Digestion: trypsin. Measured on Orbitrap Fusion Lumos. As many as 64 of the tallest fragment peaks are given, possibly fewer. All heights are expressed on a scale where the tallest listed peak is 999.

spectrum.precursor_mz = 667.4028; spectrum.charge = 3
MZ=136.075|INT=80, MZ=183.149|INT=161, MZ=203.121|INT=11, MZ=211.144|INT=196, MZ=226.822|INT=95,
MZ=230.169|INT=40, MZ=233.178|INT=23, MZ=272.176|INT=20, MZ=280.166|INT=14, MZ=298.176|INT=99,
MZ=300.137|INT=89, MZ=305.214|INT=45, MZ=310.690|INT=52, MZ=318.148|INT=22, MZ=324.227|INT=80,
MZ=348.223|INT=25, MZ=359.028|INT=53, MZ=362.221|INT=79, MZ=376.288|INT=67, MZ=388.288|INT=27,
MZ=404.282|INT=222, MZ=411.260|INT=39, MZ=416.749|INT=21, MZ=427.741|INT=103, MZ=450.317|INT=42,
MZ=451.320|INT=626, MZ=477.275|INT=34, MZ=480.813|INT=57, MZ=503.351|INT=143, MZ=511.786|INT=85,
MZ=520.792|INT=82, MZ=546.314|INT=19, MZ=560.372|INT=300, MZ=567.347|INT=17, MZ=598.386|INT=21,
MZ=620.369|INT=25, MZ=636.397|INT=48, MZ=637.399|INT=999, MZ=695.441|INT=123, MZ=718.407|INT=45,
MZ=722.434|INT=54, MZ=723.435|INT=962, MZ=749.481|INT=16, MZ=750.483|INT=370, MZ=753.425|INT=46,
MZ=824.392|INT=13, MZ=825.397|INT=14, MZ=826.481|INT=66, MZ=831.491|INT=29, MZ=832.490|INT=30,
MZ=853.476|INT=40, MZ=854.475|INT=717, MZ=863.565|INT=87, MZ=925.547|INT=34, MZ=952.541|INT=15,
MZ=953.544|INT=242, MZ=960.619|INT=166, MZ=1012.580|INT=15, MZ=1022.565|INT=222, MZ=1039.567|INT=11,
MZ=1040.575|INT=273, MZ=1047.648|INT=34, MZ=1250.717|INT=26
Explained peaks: 136.08: imm(Y), 183.15: internal PL-CO, 211.14: internal PL, 280.17: internal SPL-H2O, 298.18: internal SPL, 300.14: internal MVS-H2O, 305.21: intact tag, 310.69: y2-NH3++, 318.15: internal MVS, 324.23: internal PLL, 376.29: a1, 404.28: b1, 411.26: internal SPLL, 451.32: y1, 480.81: y5++, 503.35: b2, 560.37: b3, 620.37: y2-NH3, 637.40: y2, 695.44: a4, 723.44: b4, 750.48: y3, 826.48: a5, 854.48: b5, 863.57: y4, 925.55: a6, 953.54: b6, 960.62: y5, 1012.58: a7, 1022.57: b7-H2O, 1040.58: b7, 1047.65: y6, 1250.72: b9
Putative peptide: (tmtpro)-VVGYMVSPLLWK(tmtpro) - firm
Molecular formula: C84[13C]14H156N16[15N]4O21S
Theoretical neutral mass: 1999.1826 Da
Precursor error: +2.0 ppm
Share of listed intensity explained: 85%
Neutral mass: 1999.187 Da